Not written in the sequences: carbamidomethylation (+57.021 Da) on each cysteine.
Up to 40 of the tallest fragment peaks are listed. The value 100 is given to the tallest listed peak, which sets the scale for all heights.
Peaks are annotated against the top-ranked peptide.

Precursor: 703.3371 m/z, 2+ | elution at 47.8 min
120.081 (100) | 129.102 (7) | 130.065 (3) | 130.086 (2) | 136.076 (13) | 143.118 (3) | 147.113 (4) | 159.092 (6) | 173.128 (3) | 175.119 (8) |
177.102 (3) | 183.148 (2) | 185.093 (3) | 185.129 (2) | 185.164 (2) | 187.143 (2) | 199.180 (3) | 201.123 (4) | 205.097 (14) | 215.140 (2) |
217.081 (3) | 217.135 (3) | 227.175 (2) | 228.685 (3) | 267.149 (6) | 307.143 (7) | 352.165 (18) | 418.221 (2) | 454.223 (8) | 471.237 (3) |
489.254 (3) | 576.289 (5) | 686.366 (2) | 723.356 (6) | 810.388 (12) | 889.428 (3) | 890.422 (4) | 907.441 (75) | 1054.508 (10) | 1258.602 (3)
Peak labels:
175.119  y_1 +R
418.221  y_3 +GW
489.254  y_4 +A
576.289  y_5 +S
723.356  y_6 +F
810.388  y_7 +S
907.441  y_8 +P
454.223  y_8^2
1054.508  y_9 +F
1258.602  y_11 +GF
205.097  b_2 +FG
352.165  b_3 +F
889.428  y_8-18
890.422  y_8-17
177.102  a_2
185.093  int(PS)
120.081  F immonium
159.092  W immonium
Proposed peptide: FGFFPSFSAGWR - 0.99
PTMs: none; Formula: C71H88N16O15; Calculated mass: 1404.6615 Da; Error: -1.3 ppm; Order taken from the database: G10-W11

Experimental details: The digesting enzyme was trypsin. Spectra from Q Exactive HF, fragmentation method HCD.